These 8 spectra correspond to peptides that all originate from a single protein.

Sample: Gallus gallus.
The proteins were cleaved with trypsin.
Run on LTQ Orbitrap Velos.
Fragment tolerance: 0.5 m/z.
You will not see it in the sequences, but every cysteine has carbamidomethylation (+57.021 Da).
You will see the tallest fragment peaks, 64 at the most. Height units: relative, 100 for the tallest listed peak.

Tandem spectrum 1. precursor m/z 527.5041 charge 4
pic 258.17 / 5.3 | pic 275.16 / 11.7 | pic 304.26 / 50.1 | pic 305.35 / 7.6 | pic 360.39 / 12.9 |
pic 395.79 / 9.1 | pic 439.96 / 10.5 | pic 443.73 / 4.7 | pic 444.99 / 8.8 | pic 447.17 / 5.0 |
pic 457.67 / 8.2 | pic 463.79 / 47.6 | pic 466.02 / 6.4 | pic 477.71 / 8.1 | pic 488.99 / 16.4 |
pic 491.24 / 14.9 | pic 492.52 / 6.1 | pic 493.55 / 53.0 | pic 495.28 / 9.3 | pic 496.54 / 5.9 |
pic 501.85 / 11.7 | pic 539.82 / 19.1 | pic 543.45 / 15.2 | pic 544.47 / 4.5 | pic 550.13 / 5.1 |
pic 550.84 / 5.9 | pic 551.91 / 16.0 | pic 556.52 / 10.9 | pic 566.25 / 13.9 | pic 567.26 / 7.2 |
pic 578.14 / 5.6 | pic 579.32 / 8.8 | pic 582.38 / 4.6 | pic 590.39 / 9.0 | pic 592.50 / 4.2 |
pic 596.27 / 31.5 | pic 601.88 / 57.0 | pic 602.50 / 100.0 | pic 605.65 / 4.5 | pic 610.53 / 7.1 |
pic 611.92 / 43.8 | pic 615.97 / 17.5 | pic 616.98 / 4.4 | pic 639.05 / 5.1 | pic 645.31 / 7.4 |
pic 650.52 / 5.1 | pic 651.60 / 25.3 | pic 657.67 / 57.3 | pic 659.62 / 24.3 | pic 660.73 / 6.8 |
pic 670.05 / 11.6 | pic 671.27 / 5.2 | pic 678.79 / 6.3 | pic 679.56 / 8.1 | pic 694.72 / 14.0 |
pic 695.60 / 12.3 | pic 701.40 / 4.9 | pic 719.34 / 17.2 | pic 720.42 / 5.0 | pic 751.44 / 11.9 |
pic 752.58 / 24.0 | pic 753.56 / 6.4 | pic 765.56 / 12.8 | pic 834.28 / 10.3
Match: HHTDLDASKITHGQFDER (prob. 0.99)
Interpreted peaks:
657.67	y17^3+
304.26	y2
463.79	y12^3+
611.92	y16^3+
659.62	y11^2+
752.58	y13^2+
615.97	y10^2+
719.34	b6
551.91	y9^2+
491.24	b4
566.25	y4
360.39	b6^2+
751.44	y6
275.16	b2
670.05	b12-H2O^2+
395.79	b7^2+
444.99	y7^2+
610.53	b11^2+
720.42	b6 isotope
701.40	b6-H2O

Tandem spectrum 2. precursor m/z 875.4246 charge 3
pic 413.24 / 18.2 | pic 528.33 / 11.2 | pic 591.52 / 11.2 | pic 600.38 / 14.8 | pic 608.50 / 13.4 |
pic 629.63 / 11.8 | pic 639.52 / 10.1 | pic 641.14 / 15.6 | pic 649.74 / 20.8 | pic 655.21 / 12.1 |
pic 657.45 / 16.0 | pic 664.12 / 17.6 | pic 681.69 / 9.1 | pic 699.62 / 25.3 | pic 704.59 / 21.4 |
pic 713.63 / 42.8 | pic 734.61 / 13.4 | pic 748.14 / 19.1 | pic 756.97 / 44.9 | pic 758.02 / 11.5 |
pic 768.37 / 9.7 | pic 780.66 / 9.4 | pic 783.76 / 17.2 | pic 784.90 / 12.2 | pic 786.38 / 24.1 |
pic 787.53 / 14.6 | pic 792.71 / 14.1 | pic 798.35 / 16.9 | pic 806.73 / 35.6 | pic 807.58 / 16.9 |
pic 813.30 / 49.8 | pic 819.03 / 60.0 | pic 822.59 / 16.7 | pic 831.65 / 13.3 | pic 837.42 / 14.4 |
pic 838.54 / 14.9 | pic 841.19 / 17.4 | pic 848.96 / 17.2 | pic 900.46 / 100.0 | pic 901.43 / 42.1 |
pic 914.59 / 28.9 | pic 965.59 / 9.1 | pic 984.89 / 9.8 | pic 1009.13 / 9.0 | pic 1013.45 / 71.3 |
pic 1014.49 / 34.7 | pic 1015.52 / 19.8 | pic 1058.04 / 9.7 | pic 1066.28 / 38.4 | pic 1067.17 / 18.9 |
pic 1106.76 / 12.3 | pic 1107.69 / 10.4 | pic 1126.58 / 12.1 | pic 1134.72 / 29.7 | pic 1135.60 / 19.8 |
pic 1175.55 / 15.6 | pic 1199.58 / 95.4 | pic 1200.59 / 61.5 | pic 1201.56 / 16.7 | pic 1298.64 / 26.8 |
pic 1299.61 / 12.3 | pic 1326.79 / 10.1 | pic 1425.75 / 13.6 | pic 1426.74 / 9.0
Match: GIWHNNDKTFLVWINEEDHTR (prob. 0.99)
Interpreted peaks:
900.46	y7
1199.58	y9
1013.45	y8
1200.59	y9 isotope
819.03	y19^3+
756.97	y18^3+
713.63	b12^2+
901.43	y7 isotope
1066.28	y17^2+
806.73	b13^2+
1014.49	y8 isotope
1134.72	y18^2+
1298.64	y10
786.38	y6
649.74	y10^2+
413.24	y3
664.12	b11^2+
657.45	y5
1175.55	b19^2+
600.38	y9^2+
787.53	y6 isotope
837.42	b7
1425.75	b12
1299.61	y10 isotope
1106.76	b18^2+
528.33	y4
1326.79	b11
768.37	y6-H2O
965.59	b8
1009.13	y16^2+
1426.74	b12 isotope

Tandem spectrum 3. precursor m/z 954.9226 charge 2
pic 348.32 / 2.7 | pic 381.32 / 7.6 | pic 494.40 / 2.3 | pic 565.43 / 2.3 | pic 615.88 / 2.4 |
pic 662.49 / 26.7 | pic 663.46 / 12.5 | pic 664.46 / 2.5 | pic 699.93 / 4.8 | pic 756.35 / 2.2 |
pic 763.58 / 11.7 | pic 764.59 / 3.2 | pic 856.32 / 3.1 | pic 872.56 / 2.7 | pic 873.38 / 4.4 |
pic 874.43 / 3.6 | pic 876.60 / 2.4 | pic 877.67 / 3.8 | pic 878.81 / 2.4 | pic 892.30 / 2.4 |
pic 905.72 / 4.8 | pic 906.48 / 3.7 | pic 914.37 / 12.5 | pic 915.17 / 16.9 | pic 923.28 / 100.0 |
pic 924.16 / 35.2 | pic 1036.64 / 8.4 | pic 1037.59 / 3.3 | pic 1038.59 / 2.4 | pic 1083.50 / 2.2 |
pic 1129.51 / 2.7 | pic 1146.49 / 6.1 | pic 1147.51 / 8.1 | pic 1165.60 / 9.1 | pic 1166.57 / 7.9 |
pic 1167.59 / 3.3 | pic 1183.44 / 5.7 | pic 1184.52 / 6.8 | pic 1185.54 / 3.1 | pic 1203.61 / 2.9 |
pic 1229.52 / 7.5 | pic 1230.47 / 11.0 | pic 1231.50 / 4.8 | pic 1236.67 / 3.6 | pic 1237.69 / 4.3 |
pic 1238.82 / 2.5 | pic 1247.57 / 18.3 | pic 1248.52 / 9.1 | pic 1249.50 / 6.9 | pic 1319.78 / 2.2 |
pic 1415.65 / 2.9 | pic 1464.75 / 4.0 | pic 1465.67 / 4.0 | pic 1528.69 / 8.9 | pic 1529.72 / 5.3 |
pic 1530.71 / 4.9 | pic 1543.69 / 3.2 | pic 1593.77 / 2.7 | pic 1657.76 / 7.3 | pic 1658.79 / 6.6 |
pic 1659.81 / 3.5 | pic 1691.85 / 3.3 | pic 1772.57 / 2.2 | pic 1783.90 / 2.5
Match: HNNCM(ox)AECLTPAIYAK (prob. 0.99)
Interpreted peaks:
662.49	y6
1247.57	b10
663.46	y6 isotope
763.58	y7
1230.47	b10-NH3
1165.60	y10
1248.52	b10 isotope
1528.69	b13
1036.64	y9
1166.57	y10 isotope
381.32	y3
1229.52	b10-H2O
1657.76	y14
1658.79	y14 isotope
1146.49	b9
1529.72	b13 isotope
1231.50	b10-NH3 isotope
873.38	b7
1236.67	y11
1691.85	b14
1037.59	y9 isotope
1543.69	y13
764.59	y7 isotope
856.32	b7-NH3
1415.65	b12
348.32	b3-H2O
1129.51	b9-NH3
876.60	y8
494.40	y4
565.43	y5

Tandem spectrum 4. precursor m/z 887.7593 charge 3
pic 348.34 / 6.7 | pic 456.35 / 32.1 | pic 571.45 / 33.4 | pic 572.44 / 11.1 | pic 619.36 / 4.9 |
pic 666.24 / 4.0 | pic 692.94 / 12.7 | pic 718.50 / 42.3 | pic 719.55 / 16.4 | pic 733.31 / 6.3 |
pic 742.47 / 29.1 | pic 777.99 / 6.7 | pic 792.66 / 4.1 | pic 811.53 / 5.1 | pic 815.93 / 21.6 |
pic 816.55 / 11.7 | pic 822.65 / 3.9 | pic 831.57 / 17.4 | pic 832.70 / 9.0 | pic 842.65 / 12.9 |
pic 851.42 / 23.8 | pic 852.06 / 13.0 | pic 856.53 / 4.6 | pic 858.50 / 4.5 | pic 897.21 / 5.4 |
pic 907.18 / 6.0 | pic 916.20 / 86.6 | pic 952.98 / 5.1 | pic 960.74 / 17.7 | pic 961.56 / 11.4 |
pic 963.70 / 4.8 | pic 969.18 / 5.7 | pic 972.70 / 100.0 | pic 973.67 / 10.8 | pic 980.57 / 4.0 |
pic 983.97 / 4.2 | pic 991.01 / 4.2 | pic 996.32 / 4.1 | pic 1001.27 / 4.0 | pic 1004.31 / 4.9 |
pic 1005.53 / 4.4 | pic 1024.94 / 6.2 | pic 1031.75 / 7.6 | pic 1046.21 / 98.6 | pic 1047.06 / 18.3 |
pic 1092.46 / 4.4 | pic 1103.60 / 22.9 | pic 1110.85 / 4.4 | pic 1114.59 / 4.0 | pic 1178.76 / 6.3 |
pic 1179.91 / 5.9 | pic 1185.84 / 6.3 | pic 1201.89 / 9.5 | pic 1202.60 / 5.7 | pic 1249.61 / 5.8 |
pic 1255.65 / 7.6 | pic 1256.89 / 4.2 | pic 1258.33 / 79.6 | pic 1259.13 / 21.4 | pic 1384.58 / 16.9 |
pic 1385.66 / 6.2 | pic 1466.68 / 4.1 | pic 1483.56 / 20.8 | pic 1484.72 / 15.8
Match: TVGM(ox)VAGDEESYEVFAEIFDPVIK (prob. 0.99)
Interpreted peaks:
972.70	b18^2+
1046.21	b19^2+
916.20	b17^2+
1258.33	b23^2+
718.50	y6
571.45	y5
456.35	y4
742.47	b14^2+
851.42	b16^2+
1103.60	b20^2+
815.93	b15^2+
1483.56	b14
960.74	y8
831.57	y7
1384.58	b13
719.55	y6 isotope
1484.72	b14 isotope
842.65	b16-H2O^2+
692.94	b13^2+
961.56	y8 isotope
572.44	y5 isotope
1201.89	b22^2+
832.70	y7 isotope
1255.65	b12
1031.75	y9
1178.76	y10
1385.66	b13 isotope
1179.91	y10 isotope
1202.60	y21^2+
619.36	b12-H2O^2+
858.50	b9-H2O
1005.53	b10
1092.46	b11

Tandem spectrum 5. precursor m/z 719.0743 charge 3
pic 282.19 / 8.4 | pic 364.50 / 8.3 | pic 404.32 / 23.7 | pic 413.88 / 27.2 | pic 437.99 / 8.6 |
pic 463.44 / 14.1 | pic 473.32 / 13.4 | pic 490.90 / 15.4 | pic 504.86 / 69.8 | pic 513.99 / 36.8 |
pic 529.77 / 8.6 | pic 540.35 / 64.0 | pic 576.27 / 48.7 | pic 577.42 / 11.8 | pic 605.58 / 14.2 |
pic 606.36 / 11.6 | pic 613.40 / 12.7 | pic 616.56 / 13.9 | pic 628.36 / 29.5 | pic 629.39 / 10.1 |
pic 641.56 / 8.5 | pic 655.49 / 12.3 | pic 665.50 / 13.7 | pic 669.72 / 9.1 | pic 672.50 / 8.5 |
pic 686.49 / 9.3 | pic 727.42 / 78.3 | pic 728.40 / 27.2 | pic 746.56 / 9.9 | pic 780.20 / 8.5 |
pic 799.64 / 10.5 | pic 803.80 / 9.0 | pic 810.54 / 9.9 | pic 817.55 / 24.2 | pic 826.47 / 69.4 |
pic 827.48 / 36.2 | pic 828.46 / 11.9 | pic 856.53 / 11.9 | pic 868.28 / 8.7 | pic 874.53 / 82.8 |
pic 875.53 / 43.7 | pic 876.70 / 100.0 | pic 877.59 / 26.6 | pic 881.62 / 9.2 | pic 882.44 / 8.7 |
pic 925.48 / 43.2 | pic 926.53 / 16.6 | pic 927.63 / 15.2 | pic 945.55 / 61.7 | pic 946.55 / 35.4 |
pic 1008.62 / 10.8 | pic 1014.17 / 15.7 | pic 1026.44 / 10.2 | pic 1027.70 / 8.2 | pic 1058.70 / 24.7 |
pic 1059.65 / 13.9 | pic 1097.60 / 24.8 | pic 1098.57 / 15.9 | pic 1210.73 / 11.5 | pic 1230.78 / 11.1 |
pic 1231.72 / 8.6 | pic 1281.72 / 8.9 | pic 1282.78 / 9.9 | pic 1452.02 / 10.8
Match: REVENVVVTALAGLKGDLSGK (prob. 0.99)
Interpreted peaks:
876.70	b17^2+
874.53	y9
727.42	b6
826.47	b7
945.55	y10
576.27	y6
875.53	y9 isotope
925.48	b8
513.99	b9^2+
827.48	b7 isotope
946.55	y10 isotope
628.36	b5
728.40	b6 isotope
413.88	b7^2+
1097.60	b10
1058.70	y11
817.55	y8
404.32	y4
926.53	b8 isotope
1098.57	b10 isotope
463.44	b8^2+
1059.65	y11 isotope
665.50	y14^2+
473.32	y10^2+
856.53	y9-H2O
577.42	y6 isotope
1210.73	b11
1230.78	y13
1008.62	b9-H2O
1026.44	b9
629.39	b5 isotope
1281.72	b12
529.77	y11^2+
1231.72	y13 isotope
437.99	y9^2+ or y14-H2O^3+
641.56	b12^2+
364.50	b6^2+

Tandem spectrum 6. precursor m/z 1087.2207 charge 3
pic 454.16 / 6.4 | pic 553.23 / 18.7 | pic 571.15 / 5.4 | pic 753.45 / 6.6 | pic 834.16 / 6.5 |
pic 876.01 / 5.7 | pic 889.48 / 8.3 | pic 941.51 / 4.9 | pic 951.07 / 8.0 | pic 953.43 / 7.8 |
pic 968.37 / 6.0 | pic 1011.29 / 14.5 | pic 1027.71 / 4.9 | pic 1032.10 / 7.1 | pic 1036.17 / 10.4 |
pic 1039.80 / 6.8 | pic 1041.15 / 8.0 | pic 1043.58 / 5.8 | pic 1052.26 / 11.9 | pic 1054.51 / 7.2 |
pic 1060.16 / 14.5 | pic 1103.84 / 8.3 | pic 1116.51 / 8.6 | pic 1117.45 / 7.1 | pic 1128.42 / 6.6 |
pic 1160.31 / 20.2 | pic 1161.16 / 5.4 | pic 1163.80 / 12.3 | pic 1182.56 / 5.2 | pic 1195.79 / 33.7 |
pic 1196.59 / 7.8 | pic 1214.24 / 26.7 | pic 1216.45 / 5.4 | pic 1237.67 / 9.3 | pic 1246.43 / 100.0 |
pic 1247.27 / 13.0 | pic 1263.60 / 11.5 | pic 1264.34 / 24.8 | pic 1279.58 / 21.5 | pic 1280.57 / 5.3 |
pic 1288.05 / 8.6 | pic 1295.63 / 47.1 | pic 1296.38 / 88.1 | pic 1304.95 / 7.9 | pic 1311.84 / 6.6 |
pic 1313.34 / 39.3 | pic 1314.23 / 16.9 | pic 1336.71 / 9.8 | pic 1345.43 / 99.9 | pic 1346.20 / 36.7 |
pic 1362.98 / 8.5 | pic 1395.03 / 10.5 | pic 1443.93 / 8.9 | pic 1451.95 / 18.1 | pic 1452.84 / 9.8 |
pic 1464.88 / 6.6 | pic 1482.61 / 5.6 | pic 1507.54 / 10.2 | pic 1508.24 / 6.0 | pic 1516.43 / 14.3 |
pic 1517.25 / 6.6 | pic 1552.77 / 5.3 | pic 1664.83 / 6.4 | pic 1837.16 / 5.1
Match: EVENVVVTALAGLKGDLSGKYYSLTNM(ox)SER (prob. 0.99)
Interpreted peaks:
1246.43	y23^2+
1345.43	y25^2+
1295.63	b13 or y24^2+
1195.79	y22^2+
1279.58	y10
1160.31	y21^2+
553.23	b5-H2O
1451.95	y27^2+
1011.29	y28^3+
1516.43	y28^2+
1395.03	y26^2+
1507.54	y28-H2O^2+
1116.51	y9
889.48	b18-H2O^2+
1103.84	y20^2+
1304.95	b25^2+
953.43	y8
1054.51	b10
1117.45	y9 isotope
1039.80	y18^2+
753.45	y6
1464.88	y12
454.16	b4-H2O
1664.83	y14
968.37	y27^3+
571.15	b5
1280.57	y10 isotope
1182.56	b12
941.51	b9

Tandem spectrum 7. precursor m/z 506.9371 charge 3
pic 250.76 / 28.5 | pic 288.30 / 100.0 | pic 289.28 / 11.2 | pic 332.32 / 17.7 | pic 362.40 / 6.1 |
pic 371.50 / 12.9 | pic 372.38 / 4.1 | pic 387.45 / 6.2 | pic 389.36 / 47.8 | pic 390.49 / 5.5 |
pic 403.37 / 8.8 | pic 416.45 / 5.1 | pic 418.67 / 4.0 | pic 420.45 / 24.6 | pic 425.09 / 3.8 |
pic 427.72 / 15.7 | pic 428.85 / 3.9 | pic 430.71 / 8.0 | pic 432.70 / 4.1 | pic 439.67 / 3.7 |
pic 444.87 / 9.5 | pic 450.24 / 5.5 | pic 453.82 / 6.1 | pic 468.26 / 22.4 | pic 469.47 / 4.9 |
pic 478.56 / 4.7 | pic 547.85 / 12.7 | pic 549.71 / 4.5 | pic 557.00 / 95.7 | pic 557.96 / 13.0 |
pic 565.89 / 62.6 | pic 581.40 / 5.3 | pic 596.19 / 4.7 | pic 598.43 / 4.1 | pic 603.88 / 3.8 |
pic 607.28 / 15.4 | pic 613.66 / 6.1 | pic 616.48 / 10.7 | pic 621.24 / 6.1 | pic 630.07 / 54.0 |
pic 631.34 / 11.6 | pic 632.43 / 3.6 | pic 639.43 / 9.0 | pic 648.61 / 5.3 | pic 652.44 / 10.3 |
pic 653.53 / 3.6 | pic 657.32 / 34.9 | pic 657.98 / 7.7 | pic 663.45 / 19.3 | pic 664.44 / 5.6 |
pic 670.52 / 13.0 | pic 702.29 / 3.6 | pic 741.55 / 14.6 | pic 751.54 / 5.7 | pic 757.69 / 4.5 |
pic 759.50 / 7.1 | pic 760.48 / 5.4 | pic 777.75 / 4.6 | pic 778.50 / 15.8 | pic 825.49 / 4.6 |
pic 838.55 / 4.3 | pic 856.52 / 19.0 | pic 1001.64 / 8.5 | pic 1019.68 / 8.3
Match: KLFPPSADYPDLR (prob. 0.99)
Interpreted peaks:
288.30	y2
557.00	y10-H2O^2+
565.89	y10^2+
389.36	b3
250.76	y4^2+
663.45	y5
856.52	b8
332.32	y5^2+
778.50	y6
741.55	b7
670.52	b6
371.50	b7^2+
616.48	b11^2+
652.44	b6-H2O
639.43	y11^2+
403.37	y3
1001.64	b9-H2O
1019.68	b9
664.44	y5 isotope
390.49	b3 isotope
838.55	b8-H2O
653.53	b6-H2O isotope

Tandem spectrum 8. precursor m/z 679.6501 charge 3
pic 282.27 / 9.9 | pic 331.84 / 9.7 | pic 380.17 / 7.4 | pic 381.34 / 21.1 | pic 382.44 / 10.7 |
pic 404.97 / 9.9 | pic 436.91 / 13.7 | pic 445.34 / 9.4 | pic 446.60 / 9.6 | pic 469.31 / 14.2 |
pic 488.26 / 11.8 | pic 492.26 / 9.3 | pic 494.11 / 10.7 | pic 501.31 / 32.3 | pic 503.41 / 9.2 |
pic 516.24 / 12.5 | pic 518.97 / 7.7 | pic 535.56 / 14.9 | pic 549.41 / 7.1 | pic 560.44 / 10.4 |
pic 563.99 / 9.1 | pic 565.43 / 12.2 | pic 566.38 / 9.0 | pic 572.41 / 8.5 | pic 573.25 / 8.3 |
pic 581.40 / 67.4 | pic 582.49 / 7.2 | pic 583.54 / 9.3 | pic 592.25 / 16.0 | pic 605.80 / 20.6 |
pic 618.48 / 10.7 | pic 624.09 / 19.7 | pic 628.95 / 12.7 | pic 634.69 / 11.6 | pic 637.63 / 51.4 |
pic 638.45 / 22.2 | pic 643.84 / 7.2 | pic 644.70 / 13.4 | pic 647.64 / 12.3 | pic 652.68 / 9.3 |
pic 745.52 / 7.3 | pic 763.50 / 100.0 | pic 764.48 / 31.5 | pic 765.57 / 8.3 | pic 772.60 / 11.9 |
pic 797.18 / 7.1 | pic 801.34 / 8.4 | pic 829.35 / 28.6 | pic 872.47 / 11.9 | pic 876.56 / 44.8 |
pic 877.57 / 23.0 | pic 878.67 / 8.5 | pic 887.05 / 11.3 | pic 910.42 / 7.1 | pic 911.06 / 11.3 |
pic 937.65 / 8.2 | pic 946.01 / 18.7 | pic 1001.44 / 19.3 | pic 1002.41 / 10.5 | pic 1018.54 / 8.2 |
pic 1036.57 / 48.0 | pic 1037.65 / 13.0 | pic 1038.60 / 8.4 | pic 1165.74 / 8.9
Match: KHNNCM(ox)AECLTPAIYAK (prob. 0.98)
Interpreted peaks:
763.50	y7
581.40	b9^2+
1036.57	y9
876.56	y8
501.31	b8^2+
764.48	y7 isotope
829.35	y14^2+ or b14^2+
877.57	y8 isotope
381.34	y3
1001.44	b8
946.01	b16^2+ or y16-H2O^2+
436.91	b7^2+
1037.65	y9 isotope
628.95	b10-H2O^2+
565.43	y5
872.47	b7
772.60	y13^2+ or b13^2+
1002.41	b8 isotope
331.84	y6^2+
583.54	y10^2+
1165.74	y10
572.41	b9-H2O^2+
801.34	b6
518.97	y9^2+
380.17	b3
745.52	y7-H2O
910.42	b15^2+

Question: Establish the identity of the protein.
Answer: Creatine kinase S-type, mitochondrial (CKMT2, P11009).

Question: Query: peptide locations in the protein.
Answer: KLFPPSADYPDLR (46-58), KHNNCMAECLTPAIYAK (59-75), HNNCMAECLTPAIYAK (60-75), TVGMVAGDEESYEVFAEIFDPVIK (105-128), HHTDLDASKITHGQFDER (141-158), REVENVVVTALAGLKGDLSGK (186-206), EVENVVVTALAGLKGDLSGKYYSLTNMSER (187-216), GIWHNNDKTFLVWINEEDHTR (250-270).

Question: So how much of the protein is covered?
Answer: Coverage = 124/419 residues = 30%.